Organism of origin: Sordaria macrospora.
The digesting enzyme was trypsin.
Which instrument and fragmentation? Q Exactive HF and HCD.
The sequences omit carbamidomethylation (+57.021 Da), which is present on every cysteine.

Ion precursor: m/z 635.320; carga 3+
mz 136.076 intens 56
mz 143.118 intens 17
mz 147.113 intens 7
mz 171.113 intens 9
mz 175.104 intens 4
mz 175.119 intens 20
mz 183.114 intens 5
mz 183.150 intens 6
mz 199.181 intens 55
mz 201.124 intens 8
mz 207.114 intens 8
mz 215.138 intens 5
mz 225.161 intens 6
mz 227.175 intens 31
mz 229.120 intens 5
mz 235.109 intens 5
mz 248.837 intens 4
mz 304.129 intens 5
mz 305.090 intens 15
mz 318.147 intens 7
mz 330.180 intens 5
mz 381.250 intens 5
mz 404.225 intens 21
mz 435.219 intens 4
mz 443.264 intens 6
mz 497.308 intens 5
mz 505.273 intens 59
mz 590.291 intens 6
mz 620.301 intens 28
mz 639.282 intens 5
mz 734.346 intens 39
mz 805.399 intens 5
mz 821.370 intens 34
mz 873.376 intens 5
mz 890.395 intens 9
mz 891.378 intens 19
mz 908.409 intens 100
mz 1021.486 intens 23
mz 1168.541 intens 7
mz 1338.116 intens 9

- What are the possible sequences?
  LLATYSSFLSSNDTTQR (99%)

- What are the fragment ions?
  y1 175.119, y3 404.225, y4 505.273, y5 620.301, y6 734.346, y7 821.370, y8 908.409, y9 1021.486, b2 227.175, y8-H2O 890.395, y8-NH3 891.378, b4-H2O 381.250, a2 199.181, internal-LS-H2O 183.114, internal-LS 201.124, internal-SF-CO 207.114, internal-SF 235.109, immonium Y 136.076

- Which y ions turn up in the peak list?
  y1, y3, y4, y5, y6, y7, y8 and y9.

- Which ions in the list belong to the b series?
  b2.

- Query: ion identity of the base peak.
  Ion: y8. m/z: 908.409. Corresponds to the last 8 residues (SSNDTTQR), charge 1+.